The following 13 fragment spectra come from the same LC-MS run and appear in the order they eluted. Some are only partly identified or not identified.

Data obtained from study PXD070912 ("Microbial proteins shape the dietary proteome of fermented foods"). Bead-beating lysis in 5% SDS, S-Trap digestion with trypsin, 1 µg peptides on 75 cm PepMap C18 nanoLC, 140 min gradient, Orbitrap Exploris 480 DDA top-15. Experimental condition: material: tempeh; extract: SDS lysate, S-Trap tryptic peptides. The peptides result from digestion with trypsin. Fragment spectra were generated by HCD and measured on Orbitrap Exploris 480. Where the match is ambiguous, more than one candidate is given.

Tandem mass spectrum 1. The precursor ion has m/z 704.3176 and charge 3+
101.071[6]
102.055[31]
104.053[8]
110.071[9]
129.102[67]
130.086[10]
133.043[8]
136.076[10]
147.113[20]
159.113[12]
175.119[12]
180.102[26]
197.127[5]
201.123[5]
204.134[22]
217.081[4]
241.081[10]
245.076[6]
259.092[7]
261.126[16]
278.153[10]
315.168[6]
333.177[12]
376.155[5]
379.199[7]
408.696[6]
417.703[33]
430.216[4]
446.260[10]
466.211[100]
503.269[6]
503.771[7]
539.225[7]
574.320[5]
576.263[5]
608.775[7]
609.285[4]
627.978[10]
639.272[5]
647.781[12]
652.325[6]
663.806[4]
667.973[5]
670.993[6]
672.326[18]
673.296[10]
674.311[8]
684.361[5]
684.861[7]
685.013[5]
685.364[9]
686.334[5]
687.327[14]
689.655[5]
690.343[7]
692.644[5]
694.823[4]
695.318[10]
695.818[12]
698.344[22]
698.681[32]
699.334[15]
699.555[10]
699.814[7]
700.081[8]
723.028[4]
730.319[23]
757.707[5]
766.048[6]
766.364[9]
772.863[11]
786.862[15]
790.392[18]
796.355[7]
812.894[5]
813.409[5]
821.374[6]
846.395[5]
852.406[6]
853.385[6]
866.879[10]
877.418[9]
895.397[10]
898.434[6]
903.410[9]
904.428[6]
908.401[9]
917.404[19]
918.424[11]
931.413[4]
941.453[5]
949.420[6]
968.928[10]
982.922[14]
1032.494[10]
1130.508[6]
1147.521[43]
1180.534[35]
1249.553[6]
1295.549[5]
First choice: GRGC(cam)QTRN(deam)GVEENIC(cam)TMK
Conf.: 0.99
Monoisotopic mass: 2109.9354 Da; Neutral mass: 2109.931 Da
Fragment matches: 101.071 Imm-Q | 102.055 Imm-E | 104.053 Imm-M | 129.102 y1-H2O | 130.086 y1-NH3 | 133.043 Imm-C(cam) | 147.113 y1 | 261.126 y2-NH3 | 278.153 y2 | 379.199 y3 | 408.696 b7++ | 466.211 b8++ | 539.225 y4 | 608.775 b11++ | 639.272 y11-H2O++ | 652.325 y5 | 673.296 b12++ | 730.319 b13++ | 766.364 y6 | 786.862 b14++ | 866.879 b15++ | 895.397 y7 | 908.401 b16-H2O++ | 917.404 b16++ | 931.413 b8 | 949.420 y16++ | 982.922 b17++ | 1180.534 y10 | 1295.549 y11

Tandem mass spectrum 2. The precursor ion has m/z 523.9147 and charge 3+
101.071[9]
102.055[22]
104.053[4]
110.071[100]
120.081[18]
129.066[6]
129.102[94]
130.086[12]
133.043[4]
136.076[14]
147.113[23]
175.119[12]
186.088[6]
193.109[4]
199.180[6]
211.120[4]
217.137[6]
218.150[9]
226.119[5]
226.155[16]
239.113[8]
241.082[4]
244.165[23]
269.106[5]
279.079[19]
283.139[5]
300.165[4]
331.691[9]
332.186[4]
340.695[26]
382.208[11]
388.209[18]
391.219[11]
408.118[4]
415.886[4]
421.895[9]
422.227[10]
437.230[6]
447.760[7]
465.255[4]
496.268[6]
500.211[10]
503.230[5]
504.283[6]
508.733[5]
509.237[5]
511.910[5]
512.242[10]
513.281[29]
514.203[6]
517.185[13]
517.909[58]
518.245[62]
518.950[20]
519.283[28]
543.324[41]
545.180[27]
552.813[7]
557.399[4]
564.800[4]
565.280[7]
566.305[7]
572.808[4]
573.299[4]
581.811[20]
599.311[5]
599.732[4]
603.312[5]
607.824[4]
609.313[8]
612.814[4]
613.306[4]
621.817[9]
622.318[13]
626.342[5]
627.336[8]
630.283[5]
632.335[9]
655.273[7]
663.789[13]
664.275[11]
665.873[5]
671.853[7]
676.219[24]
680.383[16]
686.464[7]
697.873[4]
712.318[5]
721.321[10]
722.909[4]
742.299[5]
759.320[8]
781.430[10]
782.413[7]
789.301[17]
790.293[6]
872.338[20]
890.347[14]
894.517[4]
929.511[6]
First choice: C(pyrocam)YTHMITHGNKPK
Conf.: 0.75
Neutral mass: 1568.722 Da
Fragment matches: 104.053 Imm-M | 110.071 Imm-H | 129.102 y1-H2O | 130.086 y1-NH3 | 136.076 Imm-Y | 147.113 y1 | 211.120 int(TH-CO) | 226.155 y2-H2O | 239.113 int(TH) | 244.165 y2 | 269.106 int(HM) | 279.079 a2 | 300.165 int(GNK) | 340.695 y6++ | 388.209 y10+++ | 391.219 y7++ | 408.118 b3 | 421.895 y11+++ | 422.227 y11+++ M+1 | 447.760 y8++ | 513.281 y9++ | 517.185 a4 | 517.909 parent-H2O+++ | 518.245 parent-H2O+++ M+1 | 543.324 y5 | 545.180 b4 | 572.808 y10-H2O++ | 573.299 y10-NH3++ | 581.811 y10++ | 632.335 y11++ | 655.273 b11-NH3++ | 663.789 b11++ | 676.219 b5 | 680.383 y6 | 712.318 b12++ | 781.430 y7 | 789.301 b6 | 872.338 b7-H2O | 890.347 b7 | 894.517 y8

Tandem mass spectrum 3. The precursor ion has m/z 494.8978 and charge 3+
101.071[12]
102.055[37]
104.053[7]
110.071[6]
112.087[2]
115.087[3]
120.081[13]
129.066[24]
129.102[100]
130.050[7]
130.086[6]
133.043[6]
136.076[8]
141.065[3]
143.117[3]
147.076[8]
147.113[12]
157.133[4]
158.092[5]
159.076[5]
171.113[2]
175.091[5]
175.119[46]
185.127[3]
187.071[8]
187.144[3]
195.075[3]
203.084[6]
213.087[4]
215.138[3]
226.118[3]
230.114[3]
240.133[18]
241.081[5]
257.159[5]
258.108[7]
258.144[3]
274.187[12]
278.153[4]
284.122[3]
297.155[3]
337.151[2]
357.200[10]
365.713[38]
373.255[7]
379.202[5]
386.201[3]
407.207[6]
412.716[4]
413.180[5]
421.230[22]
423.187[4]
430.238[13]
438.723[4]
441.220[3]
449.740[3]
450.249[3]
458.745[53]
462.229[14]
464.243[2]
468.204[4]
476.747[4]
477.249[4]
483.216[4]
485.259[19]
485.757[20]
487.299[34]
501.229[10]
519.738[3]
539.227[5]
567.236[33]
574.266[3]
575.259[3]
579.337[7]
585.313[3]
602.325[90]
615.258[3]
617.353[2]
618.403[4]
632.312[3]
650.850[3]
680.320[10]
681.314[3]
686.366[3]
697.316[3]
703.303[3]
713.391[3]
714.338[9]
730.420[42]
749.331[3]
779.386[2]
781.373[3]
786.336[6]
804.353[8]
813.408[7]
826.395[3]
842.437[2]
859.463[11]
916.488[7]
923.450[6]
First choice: MAIEDPSC(cam)PHGIR
Conf.: 0.60
Neutral mass: 1481.672 Da
Fragment matches: 102.055 Imm-E | 104.053 Imm-M | 110.071 Imm-H | 112.087 Imm-R-NH3 | 133.043 Imm-C(cam) | 158.092 y1-NH3 | 175.091 a2 | 175.119 y1 | 203.084 b2 | 462.229 y8++ | 519.738 y9++ | 575.259 y10-H2O++ | 579.337 y5 | 826.395 y7 | 923.450 y8

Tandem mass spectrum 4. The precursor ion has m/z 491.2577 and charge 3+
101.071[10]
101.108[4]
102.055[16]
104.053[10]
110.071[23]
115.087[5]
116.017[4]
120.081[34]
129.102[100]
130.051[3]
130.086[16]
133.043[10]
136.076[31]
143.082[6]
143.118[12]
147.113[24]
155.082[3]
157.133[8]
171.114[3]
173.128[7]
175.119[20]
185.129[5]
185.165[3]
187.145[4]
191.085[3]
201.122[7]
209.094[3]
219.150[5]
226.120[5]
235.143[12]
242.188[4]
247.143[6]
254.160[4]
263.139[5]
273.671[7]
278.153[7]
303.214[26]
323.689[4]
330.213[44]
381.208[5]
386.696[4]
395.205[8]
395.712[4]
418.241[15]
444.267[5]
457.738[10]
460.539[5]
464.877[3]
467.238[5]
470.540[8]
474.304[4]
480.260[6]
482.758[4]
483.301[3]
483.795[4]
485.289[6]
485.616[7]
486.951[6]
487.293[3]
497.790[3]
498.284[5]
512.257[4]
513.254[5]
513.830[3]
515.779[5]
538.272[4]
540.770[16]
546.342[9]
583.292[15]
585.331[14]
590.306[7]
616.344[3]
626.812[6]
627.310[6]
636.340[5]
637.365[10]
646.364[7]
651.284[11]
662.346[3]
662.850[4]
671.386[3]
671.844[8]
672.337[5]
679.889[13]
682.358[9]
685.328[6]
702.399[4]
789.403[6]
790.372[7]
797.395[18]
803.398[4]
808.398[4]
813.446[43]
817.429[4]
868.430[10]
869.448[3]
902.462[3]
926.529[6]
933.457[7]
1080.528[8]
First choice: KYVFGGHVAAYMK via the M+1 peak
Conf.: 0.99
Monoisotopic mass: 1469.7489 Da; Neutral mass: 1470.751 Da (M+1 peak)
Fragment matches: 101.108 a1 | 104.053 Imm-M | 110.071 Imm-H | 120.081 Imm-F | 129.102 y1-H2O | 130.086 y1-NH3 | 136.076 Imm-Y | 147.113 y1 | 278.153 y2 | 386.696 b7-NH3++ | 395.205 b7++ | 467.238 y9++ | 480.260 b9++ | 512.257 y4 | 515.779 b10++ | 540.770 y10++ | 583.292 y5 | 590.306 y11++ | 671.844 y12++ | 682.358 y6 | 789.403 b7 | 933.457 y9 | 1080.528 y10

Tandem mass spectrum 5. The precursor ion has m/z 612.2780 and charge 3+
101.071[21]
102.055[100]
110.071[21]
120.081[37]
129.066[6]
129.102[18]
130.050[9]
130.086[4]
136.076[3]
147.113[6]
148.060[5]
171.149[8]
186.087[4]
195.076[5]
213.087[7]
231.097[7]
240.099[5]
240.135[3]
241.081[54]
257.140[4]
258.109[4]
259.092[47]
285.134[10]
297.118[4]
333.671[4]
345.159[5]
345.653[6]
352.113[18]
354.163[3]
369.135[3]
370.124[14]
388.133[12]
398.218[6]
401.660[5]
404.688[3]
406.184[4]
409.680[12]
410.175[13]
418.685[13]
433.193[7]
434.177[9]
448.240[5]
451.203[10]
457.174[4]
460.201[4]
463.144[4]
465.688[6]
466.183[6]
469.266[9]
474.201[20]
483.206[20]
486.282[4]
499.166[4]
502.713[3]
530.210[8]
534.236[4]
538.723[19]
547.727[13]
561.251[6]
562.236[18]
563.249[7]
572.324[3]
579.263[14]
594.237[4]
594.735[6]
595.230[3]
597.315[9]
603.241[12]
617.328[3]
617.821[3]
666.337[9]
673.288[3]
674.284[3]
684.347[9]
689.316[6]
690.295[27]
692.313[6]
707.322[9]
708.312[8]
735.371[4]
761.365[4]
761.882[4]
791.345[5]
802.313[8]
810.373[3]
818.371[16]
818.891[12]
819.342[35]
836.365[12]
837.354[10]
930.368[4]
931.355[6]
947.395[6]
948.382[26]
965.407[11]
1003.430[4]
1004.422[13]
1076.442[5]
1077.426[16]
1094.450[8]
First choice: HFLAQSFN(-nh3)TNEDTAEK
Conf.: 0.35
Close rivals: HFLAQSFNTN(-nh3)EDTAEK (0.35)
Neutral mass: 1833.812 Da
Fragment matches, assuming the first: 101.071 Imm-Q | 102.055 Imm-E | 110.071 Imm-H | 120.081 Imm-F | 129.102 y1-H2O | 130.086 y1-NH3 | 147.113 y1 | 257.140 a2 | 285.134 b2 | 333.671 b6-H2O++ | 398.218 b3 | 448.240 y4 | 502.713 y9++ | 597.315 b5 | 666.337 b6-H2O | 684.347 b6 | 692.313 y6 | 1004.422 y9

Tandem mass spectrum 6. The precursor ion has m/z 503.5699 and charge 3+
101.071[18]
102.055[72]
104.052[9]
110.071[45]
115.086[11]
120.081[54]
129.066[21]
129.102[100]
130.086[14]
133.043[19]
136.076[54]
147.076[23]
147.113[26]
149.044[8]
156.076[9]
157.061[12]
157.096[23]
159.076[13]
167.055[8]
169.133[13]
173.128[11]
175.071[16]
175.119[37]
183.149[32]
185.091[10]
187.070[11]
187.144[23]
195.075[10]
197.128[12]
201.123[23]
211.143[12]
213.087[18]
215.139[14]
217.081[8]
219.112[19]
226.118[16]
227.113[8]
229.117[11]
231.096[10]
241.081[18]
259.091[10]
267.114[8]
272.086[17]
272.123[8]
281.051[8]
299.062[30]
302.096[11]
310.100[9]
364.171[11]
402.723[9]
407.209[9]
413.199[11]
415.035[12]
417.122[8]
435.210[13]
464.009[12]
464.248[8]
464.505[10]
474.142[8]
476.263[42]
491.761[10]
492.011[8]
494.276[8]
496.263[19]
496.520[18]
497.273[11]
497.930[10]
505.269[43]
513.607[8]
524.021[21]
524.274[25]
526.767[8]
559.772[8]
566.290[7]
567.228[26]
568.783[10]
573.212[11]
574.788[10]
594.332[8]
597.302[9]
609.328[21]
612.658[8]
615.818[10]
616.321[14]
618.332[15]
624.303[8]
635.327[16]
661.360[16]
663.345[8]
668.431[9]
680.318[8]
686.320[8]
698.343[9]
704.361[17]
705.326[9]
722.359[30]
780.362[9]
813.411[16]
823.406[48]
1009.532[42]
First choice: VGDADDITSSLAHAH
Conf.: 0.99
Monoisotopic mass: 1507.6903 Da; Neutral mass: 1507.688 Da; Specificity: one end was not made by the enzyme
Fragment matches: 110.071 Imm-H | 129.102 a2 | 156.076 y1 | 157.096 b2 | 227.113 y2 | 272.123 b3 | 302.096 int(DAD) | 364.171 y3 | 413.199 y12+++ | 417.122 int(DADD) | 435.210 y4 | 573.212 b6 | 635.327 y6 | 705.326 y14++ | 722.359 y7 | 823.406 y8

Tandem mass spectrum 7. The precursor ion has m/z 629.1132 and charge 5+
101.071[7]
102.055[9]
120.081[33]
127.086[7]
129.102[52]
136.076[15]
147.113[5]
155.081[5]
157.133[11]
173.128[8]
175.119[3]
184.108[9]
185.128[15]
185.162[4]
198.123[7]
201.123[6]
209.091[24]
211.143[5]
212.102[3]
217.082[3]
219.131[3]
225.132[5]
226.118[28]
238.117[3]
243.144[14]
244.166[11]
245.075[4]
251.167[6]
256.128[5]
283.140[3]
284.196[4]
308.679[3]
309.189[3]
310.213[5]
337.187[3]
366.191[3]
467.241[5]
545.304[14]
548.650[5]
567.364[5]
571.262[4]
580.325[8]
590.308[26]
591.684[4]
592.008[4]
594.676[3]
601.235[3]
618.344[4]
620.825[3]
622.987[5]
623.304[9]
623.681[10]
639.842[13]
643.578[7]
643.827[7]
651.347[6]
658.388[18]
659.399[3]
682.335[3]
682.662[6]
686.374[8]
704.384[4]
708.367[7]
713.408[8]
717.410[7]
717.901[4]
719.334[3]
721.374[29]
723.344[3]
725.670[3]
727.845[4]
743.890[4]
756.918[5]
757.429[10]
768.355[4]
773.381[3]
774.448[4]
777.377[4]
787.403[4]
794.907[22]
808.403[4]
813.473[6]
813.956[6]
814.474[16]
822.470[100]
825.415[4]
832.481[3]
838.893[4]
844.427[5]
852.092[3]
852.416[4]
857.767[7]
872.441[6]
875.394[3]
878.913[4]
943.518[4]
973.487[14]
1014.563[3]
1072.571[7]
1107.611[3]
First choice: GPTVTDPNTEKQGEVFYVPRDEN(deam)LGHLK
Conf.: 0.85
Monoisotopic mass: 3140.5415 Da; Neutral mass: 3140.530 Da
Fragment matches: 101.071 Imm-Q | 102.055 Imm-E | 120.081 Imm-F | 127.086 a2 | 129.102 y1-H2O | 136.076 Imm-Y | 147.113 y1 | 155.081 b2 | 219.131 y4-NH3++ | 238.117 b3-H2O | 256.128 b3 | 337.187 b4-H2O | 567.364 y5 | 590.308 y10++ | 639.842 y11++ | 719.334 b14-NH3++ | 721.374 y12++ | 727.845 b14++ | 777.377 b15++ | 787.403 y20+++ | 794.907 y13++ | 825.415 y21+++ | 857.767 y22+++

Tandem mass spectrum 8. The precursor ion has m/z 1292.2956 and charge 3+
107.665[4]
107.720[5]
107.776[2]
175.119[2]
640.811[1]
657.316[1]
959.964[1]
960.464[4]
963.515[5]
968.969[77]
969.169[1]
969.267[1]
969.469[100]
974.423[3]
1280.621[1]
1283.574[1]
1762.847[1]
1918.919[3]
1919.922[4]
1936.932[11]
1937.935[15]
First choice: unidentified
Neutral mass: 3873.865 Da

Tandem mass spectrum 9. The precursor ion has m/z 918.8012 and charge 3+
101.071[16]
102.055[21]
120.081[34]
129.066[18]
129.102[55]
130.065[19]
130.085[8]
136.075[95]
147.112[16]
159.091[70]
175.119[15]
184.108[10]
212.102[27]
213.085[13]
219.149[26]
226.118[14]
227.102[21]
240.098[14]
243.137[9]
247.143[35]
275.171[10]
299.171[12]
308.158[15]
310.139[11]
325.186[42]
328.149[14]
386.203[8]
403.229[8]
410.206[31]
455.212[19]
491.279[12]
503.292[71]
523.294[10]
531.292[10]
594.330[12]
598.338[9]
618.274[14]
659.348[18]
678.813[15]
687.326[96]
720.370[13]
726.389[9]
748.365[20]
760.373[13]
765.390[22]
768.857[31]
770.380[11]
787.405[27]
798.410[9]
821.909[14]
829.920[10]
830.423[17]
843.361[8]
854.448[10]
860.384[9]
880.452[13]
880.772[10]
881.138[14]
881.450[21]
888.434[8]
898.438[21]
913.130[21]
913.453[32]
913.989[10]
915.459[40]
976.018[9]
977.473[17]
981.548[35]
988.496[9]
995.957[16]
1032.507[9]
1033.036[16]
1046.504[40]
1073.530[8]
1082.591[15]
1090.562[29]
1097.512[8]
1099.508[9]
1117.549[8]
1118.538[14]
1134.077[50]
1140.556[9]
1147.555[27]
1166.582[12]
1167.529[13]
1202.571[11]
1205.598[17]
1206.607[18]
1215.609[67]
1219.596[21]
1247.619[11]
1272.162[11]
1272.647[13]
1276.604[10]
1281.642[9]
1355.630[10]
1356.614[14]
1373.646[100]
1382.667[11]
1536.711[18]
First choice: NPIYSN(deam)NFGKFFEITPEKNPQLR
Conf.: 0.80
Close rivals: NPIYSNN(deam)FGKFFEITPEKNPQLR (0.10)
Neutral mass: 2753.382 Da
Fragment matches, assuming the first: 101.071 Imm-Q | 102.055 Imm-E | 120.081 Imm-F | 136.075 Imm-Y | 175.119 y1 | 184.108 a2 | 212.102 b2 | 308.158 b3-NH3 | 310.139 int(TPE-H2O) | 325.186 b3 | 328.149 int(TPE) | 491.279 y8++ | 598.338 y10++ | 913.130 parent-NH3+++ | 976.018 y16++ | 981.548 y8 | 1033.036 y17++ | 1082.591 y9 | 1090.562 y18++ | 1118.538 b10-H2O | 1134.077 y19++ | 1206.607 y20-H2O++ | 1215.609 y20++ | 1272.162 y21++ | 1281.642 b22-H2O++

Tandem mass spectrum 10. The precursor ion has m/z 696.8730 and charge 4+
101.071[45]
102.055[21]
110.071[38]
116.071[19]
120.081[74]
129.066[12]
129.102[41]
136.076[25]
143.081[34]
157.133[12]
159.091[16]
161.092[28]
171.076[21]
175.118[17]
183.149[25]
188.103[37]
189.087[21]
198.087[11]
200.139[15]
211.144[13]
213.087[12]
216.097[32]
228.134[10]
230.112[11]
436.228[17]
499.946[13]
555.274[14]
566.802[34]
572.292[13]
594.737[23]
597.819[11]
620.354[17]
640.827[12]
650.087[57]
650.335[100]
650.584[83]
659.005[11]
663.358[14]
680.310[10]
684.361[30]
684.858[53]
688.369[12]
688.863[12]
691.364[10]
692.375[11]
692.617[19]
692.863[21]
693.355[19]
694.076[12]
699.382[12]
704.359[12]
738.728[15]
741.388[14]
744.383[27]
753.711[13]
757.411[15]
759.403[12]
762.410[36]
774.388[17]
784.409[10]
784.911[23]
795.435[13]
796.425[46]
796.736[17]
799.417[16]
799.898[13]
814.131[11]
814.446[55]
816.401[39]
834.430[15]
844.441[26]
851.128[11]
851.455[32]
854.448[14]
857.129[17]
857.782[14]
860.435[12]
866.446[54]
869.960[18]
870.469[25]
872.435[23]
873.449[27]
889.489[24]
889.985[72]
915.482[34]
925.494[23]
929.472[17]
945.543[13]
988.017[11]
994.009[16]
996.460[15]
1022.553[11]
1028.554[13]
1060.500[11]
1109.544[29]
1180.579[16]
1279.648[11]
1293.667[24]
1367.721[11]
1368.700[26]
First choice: NTQGVAGLGHAPISLPN(deam)QLASHFGLQR
Conf.: 0.65
Close rivals: NTQGVAGLGHAPISLPNQ(deam)LASHFGLQR (0.25); NTQGVAGLGHAPISLPNQLASHFGLQR via the M+1 peak (0.10)
Neutral mass: 2783.463 Da
Fragment matches, assuming the first: 101.071 Imm-Q | 110.071 Imm-H | 120.081 Imm-F | 175.118 y1 | 188.103 a2 | 198.087 b2-H2O | 216.097 b2 | 228.134 int(GVA) | 620.354 y5 | 684.858 y12++ | 692.375 parent-H2O++++ | 692.617 parent-NH3++++ | 692.863 parent-NH3++++ M+1 | 738.728 y21+++ | 741.388 b8 | 757.411 y6 | 762.410 y22+++ | 784.911 y14++ | 795.435 y23+++ | 814.446 y24+++ | 844.441 y7 | 857.129 y25+++ | 869.960 b18-H2O++ | 870.469 b18-H2O++ M+1 | 889.985 y16++ | 915.482 y8 | 925.494 y17++ | 1022.553 y19++ | 1028.554 y9 | 1368.700 y12

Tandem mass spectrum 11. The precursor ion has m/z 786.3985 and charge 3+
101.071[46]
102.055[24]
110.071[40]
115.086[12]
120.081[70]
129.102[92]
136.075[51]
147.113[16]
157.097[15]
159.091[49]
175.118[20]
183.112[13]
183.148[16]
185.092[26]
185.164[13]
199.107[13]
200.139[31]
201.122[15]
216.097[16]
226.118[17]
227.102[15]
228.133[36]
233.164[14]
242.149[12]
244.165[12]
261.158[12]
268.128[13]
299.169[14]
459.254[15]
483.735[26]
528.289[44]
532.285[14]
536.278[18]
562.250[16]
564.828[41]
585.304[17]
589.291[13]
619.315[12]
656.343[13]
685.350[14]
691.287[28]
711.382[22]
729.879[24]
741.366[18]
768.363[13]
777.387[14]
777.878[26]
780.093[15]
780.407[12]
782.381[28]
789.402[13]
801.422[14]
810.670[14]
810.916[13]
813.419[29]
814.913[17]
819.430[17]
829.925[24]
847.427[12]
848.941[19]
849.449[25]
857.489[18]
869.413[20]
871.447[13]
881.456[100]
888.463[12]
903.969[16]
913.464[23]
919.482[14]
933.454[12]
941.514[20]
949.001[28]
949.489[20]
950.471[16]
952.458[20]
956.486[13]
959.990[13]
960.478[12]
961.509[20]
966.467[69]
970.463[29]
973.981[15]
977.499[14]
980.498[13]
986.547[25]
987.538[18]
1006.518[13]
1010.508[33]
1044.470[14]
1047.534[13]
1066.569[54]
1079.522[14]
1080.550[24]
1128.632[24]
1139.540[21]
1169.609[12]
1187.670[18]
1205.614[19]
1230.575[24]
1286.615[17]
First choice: KAAFFC(cam)RQVAQLYLQ(deam)QDNR
Conf.: 0.25
Close rivals: KAAFFC(cam)RQVAQ(deam)LYLQQDNR (0.25); KAAFFC(cam)RQ(deam)VAQLYLQQDNR (0.20); KAAFFC(cam)RQVAQLYLQQ(deam)DNR (0.05)
Neutral mass: 2356.174 Da
Fragment matches, assuming the first: 101.071 Imm-Q | 120.081 Imm-F | 136.075 Imm-Y | 175.118 y1 | 183.112 b2-NH3 | 200.139 b2 | 729.879 y12-H2O++ | 780.407 parent-H2O+++ | 848.941 b14++ | 849.449 b14++ M+1 | 881.456 b7 | 913.464 b15++ | 970.463 y15++ | 977.499 b16++ | 1079.522 y17++

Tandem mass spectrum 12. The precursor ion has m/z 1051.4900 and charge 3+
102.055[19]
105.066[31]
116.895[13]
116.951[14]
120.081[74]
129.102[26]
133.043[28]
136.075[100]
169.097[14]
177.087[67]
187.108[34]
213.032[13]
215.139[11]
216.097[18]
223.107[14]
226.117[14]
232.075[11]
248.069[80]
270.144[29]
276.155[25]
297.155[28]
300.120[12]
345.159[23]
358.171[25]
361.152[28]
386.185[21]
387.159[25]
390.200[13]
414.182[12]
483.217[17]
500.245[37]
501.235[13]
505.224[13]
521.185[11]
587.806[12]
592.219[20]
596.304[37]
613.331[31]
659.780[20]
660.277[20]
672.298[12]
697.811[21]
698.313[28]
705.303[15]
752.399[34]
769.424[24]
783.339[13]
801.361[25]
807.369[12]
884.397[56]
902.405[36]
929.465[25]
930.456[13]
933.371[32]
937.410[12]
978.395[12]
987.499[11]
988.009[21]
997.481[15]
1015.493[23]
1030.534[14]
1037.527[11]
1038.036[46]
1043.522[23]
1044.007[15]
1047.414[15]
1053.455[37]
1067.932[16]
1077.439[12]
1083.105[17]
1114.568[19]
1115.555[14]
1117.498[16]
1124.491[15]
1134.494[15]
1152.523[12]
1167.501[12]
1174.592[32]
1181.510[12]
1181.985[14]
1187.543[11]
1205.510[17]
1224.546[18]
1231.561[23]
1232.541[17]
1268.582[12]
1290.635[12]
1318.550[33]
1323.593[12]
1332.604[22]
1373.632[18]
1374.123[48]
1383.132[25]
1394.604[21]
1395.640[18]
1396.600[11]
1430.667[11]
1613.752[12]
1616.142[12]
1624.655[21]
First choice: NTGNLLGVC(cam)GMNYFASYPTKEESETLVSA
Conf.: 0.90
Monoisotopic mass: 3151.4478 Da; Neutral mass: 3151.448 Da; Specificity: one end was not made by the enzyme
Fragment matches: 102.055 Imm-E | 120.081 Imm-F | 133.043 Imm-C(cam) | 136.075 Imm-Y | 177.087 y2 | 216.097 b2 | 276.155 y3 | 387.159 b4 | 483.217 b5-NH3 | 500.245 b5 | 596.304 b6-NH3 | 613.331 b6 | 752.399 b8-NH3 | 769.424 b8 | 929.465 b9 | 1117.498 b11 | 1231.561 b12 | 1290.635 y12 | 1323.593 b24-NH3++ | 1373.632 b25-H2O++ | 1374.123 b25-NH3++ | 1394.604 b13 | 1430.667 b26-NH3++

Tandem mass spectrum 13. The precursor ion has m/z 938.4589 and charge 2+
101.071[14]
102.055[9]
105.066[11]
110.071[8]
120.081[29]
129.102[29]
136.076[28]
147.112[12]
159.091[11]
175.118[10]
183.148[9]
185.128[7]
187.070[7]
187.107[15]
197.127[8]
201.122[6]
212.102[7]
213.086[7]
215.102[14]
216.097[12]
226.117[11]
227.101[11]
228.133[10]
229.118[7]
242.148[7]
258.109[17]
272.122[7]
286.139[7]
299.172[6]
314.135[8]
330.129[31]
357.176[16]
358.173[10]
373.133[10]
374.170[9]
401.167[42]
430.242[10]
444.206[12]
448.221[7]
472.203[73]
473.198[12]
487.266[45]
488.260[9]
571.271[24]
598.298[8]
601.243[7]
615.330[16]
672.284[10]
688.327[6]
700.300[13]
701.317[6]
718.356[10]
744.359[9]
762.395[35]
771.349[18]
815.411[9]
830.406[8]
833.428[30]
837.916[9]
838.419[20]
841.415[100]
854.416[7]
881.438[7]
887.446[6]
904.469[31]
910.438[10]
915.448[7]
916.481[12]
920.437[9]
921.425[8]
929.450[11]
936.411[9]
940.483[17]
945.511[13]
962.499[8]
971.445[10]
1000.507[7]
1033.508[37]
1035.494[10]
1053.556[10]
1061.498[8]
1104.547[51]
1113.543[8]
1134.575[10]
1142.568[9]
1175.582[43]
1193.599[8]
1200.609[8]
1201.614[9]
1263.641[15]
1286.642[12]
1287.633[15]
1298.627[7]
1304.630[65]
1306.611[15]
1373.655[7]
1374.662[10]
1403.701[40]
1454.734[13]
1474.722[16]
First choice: EGADVVEEGGDSIVKSQR via the M+1 peak
Conf.: 0.60
Neutral mass: 1874.903 Da (M+1 peak)
Fragment matches: 101.071 Imm-Q | 102.055 a1 | 175.118 y1 | 187.070 b2 | 258.109 b3 | 286.139 int(ADV) | 373.133 b4 | 444.206 a5 | 472.203 b5 | 571.271 b6 | 700.300 b7 | 929.450 parent-NH3++ | 1175.582 y11 | 1286.642 y12-H2O | 1287.633 y12-NH3 | 1304.630 y12 | 1403.701 y13